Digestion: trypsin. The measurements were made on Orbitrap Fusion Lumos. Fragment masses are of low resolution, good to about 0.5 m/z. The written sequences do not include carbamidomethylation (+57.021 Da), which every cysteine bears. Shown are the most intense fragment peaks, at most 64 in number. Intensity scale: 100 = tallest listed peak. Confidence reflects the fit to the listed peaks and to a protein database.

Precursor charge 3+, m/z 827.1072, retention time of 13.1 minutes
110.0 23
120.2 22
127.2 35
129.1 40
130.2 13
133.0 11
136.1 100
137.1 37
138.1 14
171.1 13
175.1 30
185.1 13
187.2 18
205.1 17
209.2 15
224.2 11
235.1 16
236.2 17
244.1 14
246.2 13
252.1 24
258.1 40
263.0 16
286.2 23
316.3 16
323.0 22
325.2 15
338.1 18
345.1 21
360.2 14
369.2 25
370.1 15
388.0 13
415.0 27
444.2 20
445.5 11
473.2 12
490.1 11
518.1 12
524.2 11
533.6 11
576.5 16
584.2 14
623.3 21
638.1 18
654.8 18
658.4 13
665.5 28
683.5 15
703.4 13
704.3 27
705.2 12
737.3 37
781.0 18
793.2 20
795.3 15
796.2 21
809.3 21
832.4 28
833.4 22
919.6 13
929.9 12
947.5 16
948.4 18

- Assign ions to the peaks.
  175.1 (y1), 246.2 (y2), 345.1 (y3), 444.2 (y4), 704.3 (y6), 832.4 (y7), 286.2 (b2), 415.0 (b3), 623.3 (b5), 737.3 (b6), 369.2 (b6^2+), 258.1 (a2), 947.5 (y8 or b8), 110.0 (Imm-H), 120.2 (Imm-F), 705.2 (y6 13C)

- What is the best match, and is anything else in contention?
  VWEAHNPLTDKQIDQFLVVAR (prob. 99%)

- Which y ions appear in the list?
  y1, y2, y3, y4, y6 and y7.